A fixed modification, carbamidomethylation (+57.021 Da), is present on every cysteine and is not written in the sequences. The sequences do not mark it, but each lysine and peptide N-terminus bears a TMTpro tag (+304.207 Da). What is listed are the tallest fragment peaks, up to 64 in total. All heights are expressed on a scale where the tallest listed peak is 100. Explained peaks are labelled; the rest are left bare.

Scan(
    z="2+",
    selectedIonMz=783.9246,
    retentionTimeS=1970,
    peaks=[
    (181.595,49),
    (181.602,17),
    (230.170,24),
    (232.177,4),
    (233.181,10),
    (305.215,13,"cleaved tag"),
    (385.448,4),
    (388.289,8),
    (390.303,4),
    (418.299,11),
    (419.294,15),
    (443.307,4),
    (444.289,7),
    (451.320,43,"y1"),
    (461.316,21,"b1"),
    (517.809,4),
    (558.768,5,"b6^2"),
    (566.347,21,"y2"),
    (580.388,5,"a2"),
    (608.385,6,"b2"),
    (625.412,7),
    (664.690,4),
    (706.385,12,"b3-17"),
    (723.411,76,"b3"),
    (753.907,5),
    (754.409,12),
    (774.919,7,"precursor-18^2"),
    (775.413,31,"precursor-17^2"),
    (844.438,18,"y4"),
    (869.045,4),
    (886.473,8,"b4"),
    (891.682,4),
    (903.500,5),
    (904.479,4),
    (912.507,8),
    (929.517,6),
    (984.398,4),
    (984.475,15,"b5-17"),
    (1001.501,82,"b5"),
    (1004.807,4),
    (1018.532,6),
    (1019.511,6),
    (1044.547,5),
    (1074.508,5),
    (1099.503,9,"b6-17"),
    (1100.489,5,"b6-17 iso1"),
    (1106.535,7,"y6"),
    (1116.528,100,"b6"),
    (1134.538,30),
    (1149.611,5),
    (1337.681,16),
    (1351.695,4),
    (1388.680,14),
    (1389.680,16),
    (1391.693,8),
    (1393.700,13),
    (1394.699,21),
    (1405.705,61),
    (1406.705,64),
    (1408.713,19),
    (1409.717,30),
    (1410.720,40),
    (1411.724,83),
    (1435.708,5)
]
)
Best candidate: RFDYDDK - 0.99
Chemical formula: C58[13C]14H109N13[15N]4O21
Calculated monoisotopic mass: 1565.8335 Da
Precursor error: +0.7 ppm
Bond coverage: 6 of 6
Protein: Cytochrome P450 2E1 (Cyp2e1, Q05421)
Protein positions: 188-194
Protein's organism: Mus musculus
Precursor neutral mass: 1565.835 Da
Residues whose order the peaks leave open: none

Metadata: Source species: Mus musculus. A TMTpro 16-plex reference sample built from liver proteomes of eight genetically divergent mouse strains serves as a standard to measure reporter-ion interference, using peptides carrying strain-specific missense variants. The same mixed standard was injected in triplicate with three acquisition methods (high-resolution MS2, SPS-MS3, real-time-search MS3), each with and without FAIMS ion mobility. Recorded for this sample: material: liver; mixed channels: liver from 8 mouse strains (129S1/SvImJ, A/J, C57BL/6J, CAST/EiJ, NOD/ShiLtJ, NZO/HlLtJ, PWK/PhJ, WSB/EiJ). Enzyme used for proteolysis: trypsin. The instrument in this experiment was Orbitrap Eclipse; ions were fragmented by HCD.